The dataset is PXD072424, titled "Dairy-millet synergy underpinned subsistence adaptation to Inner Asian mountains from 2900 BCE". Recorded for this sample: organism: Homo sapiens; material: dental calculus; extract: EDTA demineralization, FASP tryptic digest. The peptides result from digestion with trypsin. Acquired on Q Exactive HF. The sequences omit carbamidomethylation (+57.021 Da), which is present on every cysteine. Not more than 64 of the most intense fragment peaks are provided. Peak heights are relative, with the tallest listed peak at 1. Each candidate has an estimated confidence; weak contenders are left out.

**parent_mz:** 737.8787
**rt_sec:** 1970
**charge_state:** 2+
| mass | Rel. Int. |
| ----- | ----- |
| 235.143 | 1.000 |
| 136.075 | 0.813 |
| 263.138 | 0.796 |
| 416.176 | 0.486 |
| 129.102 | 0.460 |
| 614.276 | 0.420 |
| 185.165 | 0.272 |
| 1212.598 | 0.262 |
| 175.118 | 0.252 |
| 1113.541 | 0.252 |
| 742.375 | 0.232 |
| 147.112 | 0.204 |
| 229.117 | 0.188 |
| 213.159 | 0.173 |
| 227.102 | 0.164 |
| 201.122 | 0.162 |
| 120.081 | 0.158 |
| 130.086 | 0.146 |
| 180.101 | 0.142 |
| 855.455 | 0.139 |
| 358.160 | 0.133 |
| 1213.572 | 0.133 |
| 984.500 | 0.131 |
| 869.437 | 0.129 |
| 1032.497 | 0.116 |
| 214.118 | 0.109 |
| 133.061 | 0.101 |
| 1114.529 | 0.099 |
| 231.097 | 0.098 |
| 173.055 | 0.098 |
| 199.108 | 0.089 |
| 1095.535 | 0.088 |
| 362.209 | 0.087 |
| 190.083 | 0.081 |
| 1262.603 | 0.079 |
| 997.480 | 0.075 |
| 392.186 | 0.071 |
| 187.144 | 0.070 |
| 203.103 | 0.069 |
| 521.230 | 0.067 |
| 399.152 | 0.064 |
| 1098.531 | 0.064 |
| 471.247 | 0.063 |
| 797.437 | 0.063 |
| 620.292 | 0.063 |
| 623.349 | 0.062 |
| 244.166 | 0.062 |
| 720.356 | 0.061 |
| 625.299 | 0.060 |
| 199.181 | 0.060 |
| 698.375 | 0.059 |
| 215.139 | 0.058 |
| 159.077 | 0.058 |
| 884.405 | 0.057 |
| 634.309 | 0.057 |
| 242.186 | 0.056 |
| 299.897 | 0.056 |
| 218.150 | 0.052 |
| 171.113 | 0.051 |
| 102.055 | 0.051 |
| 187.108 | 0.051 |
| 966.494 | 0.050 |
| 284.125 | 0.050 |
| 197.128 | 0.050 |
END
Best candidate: VYVEELKPTPEGN [secure]
Modified residues: none; Elemental formula: C66H103N15O23; Precursor error: +5.2 ppm; Matched intensity: 62%; Backbone bonds with an ion: 9 of 12; Order taken from the database: V1-Y2, P8-T9, P10-E11
Fragment ions:
- 133.06: y1
- 190.08: y2
- 416.18: y4
- 614.28: y6
- 742.38: y7
- 855.46: y8
- 984.50: y9
- 1113.54: y10
- 1212.60: y11
- 263.14: b2
- 362.21: b3
- 620.29: b5
- 173.06: y2-NH3
- 399.15: y4-NH3
- 966.49: y9-H2O
- 1095.54: y10-H2O
- 471.25: b8-NH3 2+
- 235.14: a2
- 171.11: PT-CO internal
- 199.11: PT internal
- 201.12: VE-CO internal
- 227.10: PE internal
- 229.12: VE internal
- 242.19: LK internal
- 284.13: PEG internal
- 358.16: VEE internal
- 102.06: imm(E)
- 136.08: imm(Y)